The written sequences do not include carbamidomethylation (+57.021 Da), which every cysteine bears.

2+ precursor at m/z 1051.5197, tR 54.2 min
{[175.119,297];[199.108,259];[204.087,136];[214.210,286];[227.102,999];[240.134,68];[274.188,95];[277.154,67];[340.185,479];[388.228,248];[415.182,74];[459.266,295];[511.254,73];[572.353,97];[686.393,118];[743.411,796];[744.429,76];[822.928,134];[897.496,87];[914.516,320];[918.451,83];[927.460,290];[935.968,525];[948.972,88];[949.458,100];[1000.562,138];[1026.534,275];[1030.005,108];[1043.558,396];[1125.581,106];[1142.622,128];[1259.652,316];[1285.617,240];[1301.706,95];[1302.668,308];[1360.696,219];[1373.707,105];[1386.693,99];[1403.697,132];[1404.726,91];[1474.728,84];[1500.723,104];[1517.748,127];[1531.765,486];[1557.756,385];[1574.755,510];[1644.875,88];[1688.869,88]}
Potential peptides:
* STPELGNTCVEK(carb)GNLANVR | 90%
Modifications: carbamylation on K12
Chemical formula: C85H144N28O32S
Mass error: +1.3 ppm
Bond coverage: 15 of 18
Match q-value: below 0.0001
Measured neutral mass: 2101.025 Da
Peak annotations:
{[175.119,297] (y1);[199.108,259] (internal-TP);[204.087,136] (?);[214.210,286] (?);[227.102,999] (internal-PE);[240.134,68] (?);[274.188,95] (y2);[277.154,67] (?);[340.185,479] (internal-PEL);[388.228,248] (y3);[415.182,74] (b4);[459.266,295] (y4);[511.254,73] (internal-PELGN);[572.353,97] (y5);[686.393,118] (y6);[743.411,796] (y7);[744.429,76] (?);[822.928,134] (?);[897.496,87] (y8-NH3);[914.516,320] (y8);[918.451,83] (?);[927.460,290] (?);[935.968,525] (?);[948.972,88] (y17-NH3^2);[949.458,100] (?);[1000.562,138] (?);[1026.534,275] (y9-NH3);[1030.005,108] (?);[1043.558,396] (y9);[1125.581,106] (?);[1142.622,128] (y10);[1259.652,316] (?);[1285.617,240] (y11-NH3);[1301.706,95] (?);[1302.668,308] (y11);[1360.696,219] (?);[1373.707,105] (?);[1386.693,99] (y12-NH3);[1403.697,132] (y12);[1404.726,91] (?);[1474.728,84] (?);[1500.723,104] (y13-NH3);[1517.748,127] (y13);[1531.765,486] (?);[1557.756,385] (y14-NH3);[1574.755,510] (y14);[1644.875,88] (?);[1688.869,88] (?)}

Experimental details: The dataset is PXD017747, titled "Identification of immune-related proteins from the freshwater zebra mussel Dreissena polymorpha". Biological source: Dreissena polymorpha. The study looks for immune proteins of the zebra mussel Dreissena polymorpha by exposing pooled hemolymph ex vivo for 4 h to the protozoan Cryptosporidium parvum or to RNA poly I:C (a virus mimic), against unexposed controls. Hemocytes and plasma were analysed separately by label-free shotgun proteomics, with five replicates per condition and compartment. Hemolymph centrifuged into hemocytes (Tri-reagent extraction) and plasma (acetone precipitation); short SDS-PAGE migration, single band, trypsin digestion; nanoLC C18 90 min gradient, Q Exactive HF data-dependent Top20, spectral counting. Digestion: trypsin. MS/MS acquired on Q Exactive HF.